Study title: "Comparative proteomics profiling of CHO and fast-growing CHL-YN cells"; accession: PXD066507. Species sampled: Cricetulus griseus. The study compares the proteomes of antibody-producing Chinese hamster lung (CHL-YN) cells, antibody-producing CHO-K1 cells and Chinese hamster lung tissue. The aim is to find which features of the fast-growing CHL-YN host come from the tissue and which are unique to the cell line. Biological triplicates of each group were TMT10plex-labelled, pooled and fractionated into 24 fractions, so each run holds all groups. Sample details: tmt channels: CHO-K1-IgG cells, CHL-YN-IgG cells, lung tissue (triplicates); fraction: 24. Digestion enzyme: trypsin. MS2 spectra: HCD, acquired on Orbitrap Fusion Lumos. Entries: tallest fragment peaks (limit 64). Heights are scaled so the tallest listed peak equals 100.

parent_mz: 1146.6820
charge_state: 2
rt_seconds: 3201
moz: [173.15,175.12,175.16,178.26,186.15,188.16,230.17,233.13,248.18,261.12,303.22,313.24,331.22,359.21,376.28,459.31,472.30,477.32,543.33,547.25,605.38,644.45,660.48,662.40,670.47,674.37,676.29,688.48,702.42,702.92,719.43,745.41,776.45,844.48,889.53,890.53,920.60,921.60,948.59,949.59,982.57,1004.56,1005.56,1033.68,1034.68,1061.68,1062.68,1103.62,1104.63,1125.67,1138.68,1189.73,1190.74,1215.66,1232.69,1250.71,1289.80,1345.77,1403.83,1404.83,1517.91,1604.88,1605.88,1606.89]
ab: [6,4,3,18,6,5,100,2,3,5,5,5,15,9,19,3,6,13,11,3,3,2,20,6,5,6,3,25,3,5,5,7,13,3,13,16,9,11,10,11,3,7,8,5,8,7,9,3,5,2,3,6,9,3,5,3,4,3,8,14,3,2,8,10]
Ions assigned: 376.28 -> y1 +K(tmt) | 477.32 -> y2 +T | 605.38 -> y3 +Q | 662.40 -> y4 +G | 719.43 -> y5 +G | 776.45 -> y6 +G | 889.53 -> y7 +I | 1004.56 -> y8 +D | 1103.62 -> y9 +V | 1604.88 -> y13 | 331.22 -> b1 +(tmt)-T | 688.48 -> b2 +K(tmt) | 948.59 -> b4 +PY | 1061.68 -> b5 +I | 1189.73 -> b6 +Q | 1403.83 -> b8 +VD | 702.42 -> b8 2+ | 459.31 -> y2-H2O | 745.41 -> y12-H2O 2+ | 670.47 -> b2-H2O | 303.22 -> a1 | 660.48 -> a2 | 920.60 -> a4 | 1033.68 -> a5 | 230.17 -> intact tag | 702.92 -> b8 2+ 13C | 949.59 -> b4 13C | 1005.56 -> y8 13C | 1062.68 -> b5 13C | 1190.74 -> b6 13C
Peptide candidates: {"(tmt)-TK(tmt)PYIQVDIGGGQTK(tmt)": "very strong"}
Mods: a TMT 6/10/11-plex tag on the N-terminus, a TMT 6/10/11-plex tag on K2 and a TMT 6/10/11-plex tag on K15
Formula: C95[13C]12H177N22[15N]3O29
Calculated monoisotopic mass: 2291.3458 Da
Error: +1.6 ppm
Bonds covered: 13 of 14
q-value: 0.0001
Measured neutral mass: 2291.349 Da
Residues whose order the peaks leave open: P3-Y4